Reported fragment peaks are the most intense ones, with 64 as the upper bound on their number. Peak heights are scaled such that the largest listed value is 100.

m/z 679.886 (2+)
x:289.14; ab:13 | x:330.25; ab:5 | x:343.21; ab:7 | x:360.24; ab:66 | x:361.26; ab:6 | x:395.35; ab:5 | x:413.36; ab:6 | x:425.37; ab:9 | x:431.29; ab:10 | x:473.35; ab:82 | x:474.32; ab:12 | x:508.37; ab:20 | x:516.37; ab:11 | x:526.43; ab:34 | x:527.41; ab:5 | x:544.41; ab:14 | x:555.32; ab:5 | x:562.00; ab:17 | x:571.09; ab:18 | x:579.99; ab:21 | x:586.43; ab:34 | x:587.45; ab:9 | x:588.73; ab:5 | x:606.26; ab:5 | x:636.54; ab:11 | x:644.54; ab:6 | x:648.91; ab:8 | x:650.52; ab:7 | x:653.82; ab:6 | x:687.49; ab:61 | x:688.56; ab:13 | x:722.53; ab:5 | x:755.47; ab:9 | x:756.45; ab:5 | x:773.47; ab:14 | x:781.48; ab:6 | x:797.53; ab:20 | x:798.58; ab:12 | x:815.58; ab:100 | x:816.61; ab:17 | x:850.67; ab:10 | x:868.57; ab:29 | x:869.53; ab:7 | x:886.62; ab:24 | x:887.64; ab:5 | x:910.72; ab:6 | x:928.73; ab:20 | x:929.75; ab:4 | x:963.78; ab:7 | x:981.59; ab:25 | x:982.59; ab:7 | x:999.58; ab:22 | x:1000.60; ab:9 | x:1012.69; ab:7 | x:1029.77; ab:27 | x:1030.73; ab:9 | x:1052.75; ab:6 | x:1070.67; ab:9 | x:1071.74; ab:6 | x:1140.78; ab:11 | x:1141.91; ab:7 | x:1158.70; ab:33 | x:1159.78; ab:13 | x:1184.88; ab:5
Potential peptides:
- TVETLQTLIANR [high]
Explained intensity: 83%
Bond coverage: 9 of 11
Annotated peaks:
x:289.14; ab:13; ann:y2 | x:330.25; ab:5; ann:b3 | x:343.21; ab:7; ann:y3-NH3 | x:360.24; ab:66; ann:y3 | x:361.26; ab:6; ann:y3 isotope | x:395.35; ab:5; ann:unknown | x:413.36; ab:6; ann:b4-H2O | x:425.37; ab:9; ann:unknown | x:431.29; ab:10; ann:b4 | x:473.35; ab:82; ann:y4 | x:474.32; ab:12; ann:y4 isotope | x:508.37; ab:20; ann:unknown | x:516.37; ab:11; ann:a5 | x:526.43; ab:34; ann:b5-H2O | x:527.41; ab:5; ann:b5-H2O isotope | x:544.41; ab:14; ann:b5 | x:555.32; ab:5; ann:unknown | x:562.00; ab:17; ann:unknown | x:571.09; ab:18; ann:unknown | x:579.99; ab:21; ann:y10++ | x:586.43; ab:34; ann:y5 | x:587.45; ab:9; ann:y5 isotope | x:588.73; ab:5; ann:unknown | x:606.26; ab:5; ann:unknown | x:636.54; ab:11; ann:unknown | x:644.54; ab:6; ann:unknown | x:648.91; ab:8; ann:unknown | x:650.52; ab:7; ann:unknown | x:653.82; ab:6; ann:unknown | x:687.49; ab:61; ann:y6 | x:688.56; ab:13; ann:y6 isotope | x:722.53; ab:5; ann:unknown | x:755.47; ab:9; ann:b7-H2O | x:756.45; ab:5; ann:unknown | x:773.47; ab:14; ann:b7 | x:781.48; ab:6; ann:unknown | x:797.53; ab:20; ann:y7-H2O | x:798.58; ab:12; ann:y7-H2O isotope | x:815.58; ab:100; ann:y7 | x:816.61; ab:17; ann:y7 isotope | x:850.67; ab:10; ann:unknown | x:868.57; ab:29; ann:b8-H2O | x:869.53; ab:7; ann:unknown | x:886.62; ab:24; ann:b8 | x:887.64; ab:5; ann:b8 isotope | x:910.72; ab:6; ann:y8-H2O | x:928.73; ab:20; ann:y8 | x:929.75; ab:4; ann:y8 isotope | x:963.78; ab:7; ann:unknown | x:981.59; ab:25; ann:b9-H2O | x:982.59; ab:7; ann:unknown | x:999.58; ab:22; ann:b9 | x:1000.60; ab:9; ann:b9 isotope | x:1012.69; ab:7; ann:y9-NH3 | x:1029.77; ab:27; ann:y9 | x:1030.73; ab:9; ann:y9 isotope | x:1052.75; ab:6; ann:b10-H2O | x:1070.67; ab:9; ann:b10 | x:1071.74; ab:6; ann:b10 isotope | x:1140.78; ab:11; ann:y10-H2O | x:1141.91; ab:7; ann:y10-H2O isotope | x:1158.70; ab:33; ann:y10 | x:1159.78; ab:13; ann:y10 isotope | x:1184.88; ab:5; ann:unknown

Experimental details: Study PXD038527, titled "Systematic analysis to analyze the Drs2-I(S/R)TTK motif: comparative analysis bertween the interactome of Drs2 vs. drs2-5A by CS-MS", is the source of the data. Material from Saccharomyces cerevisiae was analysed. The study examines which proteins bind the ISTTK motif in the N-terminal tail of the yeast flippase Drs2. GFP pull-downs after in vivo DSSO crosslinking compare the interactome of Drs2-GFP with that of the drs2-5A-GFP mutant (ISTTK replaced by AAAAA). Recorded for this sample: material: cells; treatment: DSSO crosslinking 2.5 mM; extract: GFP-Trap pull-down. Cleaved with trypsin. MS instrument: LTQ Orbitrap Velos | fragmentation: CID. Fragment tolerance: 0.5 m/z.